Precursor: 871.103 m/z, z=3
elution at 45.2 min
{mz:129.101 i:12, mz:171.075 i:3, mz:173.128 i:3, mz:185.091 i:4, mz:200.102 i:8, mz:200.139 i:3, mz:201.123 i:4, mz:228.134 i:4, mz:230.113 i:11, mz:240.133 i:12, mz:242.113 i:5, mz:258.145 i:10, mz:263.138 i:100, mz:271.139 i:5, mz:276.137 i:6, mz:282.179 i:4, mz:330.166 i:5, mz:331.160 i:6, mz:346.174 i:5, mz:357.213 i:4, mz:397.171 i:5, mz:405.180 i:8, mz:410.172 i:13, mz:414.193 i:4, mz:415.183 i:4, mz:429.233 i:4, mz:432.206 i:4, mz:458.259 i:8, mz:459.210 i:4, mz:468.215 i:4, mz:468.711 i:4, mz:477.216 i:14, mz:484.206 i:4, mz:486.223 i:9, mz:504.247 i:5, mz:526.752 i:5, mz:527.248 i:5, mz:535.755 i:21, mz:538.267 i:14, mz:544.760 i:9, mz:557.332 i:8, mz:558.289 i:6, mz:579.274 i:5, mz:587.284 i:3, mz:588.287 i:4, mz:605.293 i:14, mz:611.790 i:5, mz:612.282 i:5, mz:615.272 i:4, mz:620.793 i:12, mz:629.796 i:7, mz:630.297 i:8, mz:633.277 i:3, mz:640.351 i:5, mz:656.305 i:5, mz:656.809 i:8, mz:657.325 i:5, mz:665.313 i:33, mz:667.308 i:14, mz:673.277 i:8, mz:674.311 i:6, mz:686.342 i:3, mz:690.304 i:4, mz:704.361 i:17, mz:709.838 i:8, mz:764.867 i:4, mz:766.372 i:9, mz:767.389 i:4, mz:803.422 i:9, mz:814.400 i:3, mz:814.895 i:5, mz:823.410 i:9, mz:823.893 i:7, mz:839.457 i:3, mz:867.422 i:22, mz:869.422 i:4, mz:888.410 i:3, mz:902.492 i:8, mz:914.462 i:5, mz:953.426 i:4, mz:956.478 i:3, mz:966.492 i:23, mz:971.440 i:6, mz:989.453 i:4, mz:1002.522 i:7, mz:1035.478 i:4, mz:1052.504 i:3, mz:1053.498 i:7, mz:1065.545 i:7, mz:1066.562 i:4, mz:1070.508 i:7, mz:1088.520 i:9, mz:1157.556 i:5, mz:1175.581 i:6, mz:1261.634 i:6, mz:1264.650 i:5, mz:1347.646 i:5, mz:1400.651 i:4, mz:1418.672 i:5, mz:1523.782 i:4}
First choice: QTTTSNGPTTVSTAAQVVTVEKM[Oxidation]PF 99%
Calculated mass: 2610.2847 Da; Explained intensity: 54%; Bonds covered: 18 of 24; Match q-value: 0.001; Protein: Guanyl-specific ribonuclease pgl-3 (pgl-3, G5EBV6); Residues: 459-483; Taxon: Caenorhabditis elegans; Peptide ends: one end was not made by the enzyme
Matched peaks: 173.128 [int(TV-CO)], 200.102 [int(AQ)], 200.139 [int(QV-CO)], 201.123 [int(TV)], 228.134 [int(QV)], 230.113 [b2], 240.133 [int(EK-H2O)], 258.145 [int(EK)], 263.138 [y2], 271.139 [int(AAQ)], 276.137 [int(KM[Oxidation])], 330.166 [int(TVE)], 331.160 [b3], 346.174 [y3-CH4SO], 357.213 [int(VEK)], 405.180 [int(EKM[Oxidation])], 410.172 [y3], 414.193 [b4-H2O], 415.183 [b4-NH3], 429.233 [int(VTVE)], 432.206 [b4], 458.259 [int(TVEK)], 504.247 [int(VEKM[Oxidation])], 538.267 [y4], 615.272 [b6-H2O], 633.277 [b6], 667.308 [y5], 673.277 [b7-NH3], 690.304 [b7], 766.372 [y6], 803.422 [y15-NH3^2+], 867.422 [y7], 888.410 [b9], 902.492 [y8-CH4SO], 966.492 [y8], 971.440 [b10-H2O], 989.453 [b10], 1065.545 [y9], 1070.508 [b11-H2O], 1088.520 [b11], 1157.556 [b12-H2O], 1264.650 [y11], 1347.646 [b14], 1400.651 [b15-H2O], 1418.672 [b15], 1523.782 [y14]

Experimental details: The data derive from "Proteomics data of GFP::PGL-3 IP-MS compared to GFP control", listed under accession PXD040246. The sample comes from Caenorhabditis elegans. Experimental condition: material: embryos; treatment: heat stress (26 °C); extract: GFP-Trap immunoprecipitation. The sample was digested using trypsin. The spectra come from Orbitrap Exploris 480, and fragmentation was by HCD.